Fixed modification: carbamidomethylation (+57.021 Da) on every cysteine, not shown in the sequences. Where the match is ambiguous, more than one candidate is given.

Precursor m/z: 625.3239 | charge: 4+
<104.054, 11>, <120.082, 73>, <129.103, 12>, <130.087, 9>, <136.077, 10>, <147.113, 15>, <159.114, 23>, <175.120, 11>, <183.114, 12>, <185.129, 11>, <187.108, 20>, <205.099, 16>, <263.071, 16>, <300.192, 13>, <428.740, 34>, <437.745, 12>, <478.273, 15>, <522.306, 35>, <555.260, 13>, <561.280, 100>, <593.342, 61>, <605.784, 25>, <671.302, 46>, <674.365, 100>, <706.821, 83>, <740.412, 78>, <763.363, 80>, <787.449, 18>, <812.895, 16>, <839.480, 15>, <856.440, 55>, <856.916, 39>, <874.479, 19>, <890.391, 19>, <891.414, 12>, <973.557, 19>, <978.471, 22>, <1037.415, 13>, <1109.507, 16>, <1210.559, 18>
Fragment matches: 147.113 y1 +K, 978.471 y8, 1109.507 y9 +M, 555.260 y9++, 1210.559 y10 +T, 605.784 y10++, 671.302 y11++ +M, 706.821 y12++ +A, 763.363 y13++ +L, 812.895 y14++ +V, 561.280 b5, 674.365 b6 +I, 787.449 b7 +I, 874.479 b8 +S, 437.745 b8++, 973.557 b9 +V, 129.103 y1-H2O, 130.087 y1-NH3, 428.740 b8-H2O++, 478.273 b9-H2O++, 159.114 int. SV-CO, 185.129 int. LA, 187.108 int. SV, 300.192 int. ISV, 104.054 immonium M, 120.082 immonium F
Best match: RFAADIISVLAMTMSGERECLK
Estimated probability: 99%
Precursor mass error: +6.9 ppm
Explained intensity: 68%
Bonds covered: 11 of 21
Source protein: 26S proteasome non-ATPase regulatory subunit 2 (PSMD2, Q13200)
Position in protein: 120-141
Taxon: Homo sapiens
Observed mass: 2497.266 Da
Stretches of unproven order: R1-D5, S15-L21

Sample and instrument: The origin of the sample is Homo sapiens. The sample: material: cell line; clinical group: cervical cancer; strain: ME180C13. For digestion, trypsin was used. The fragments were produced by HCD.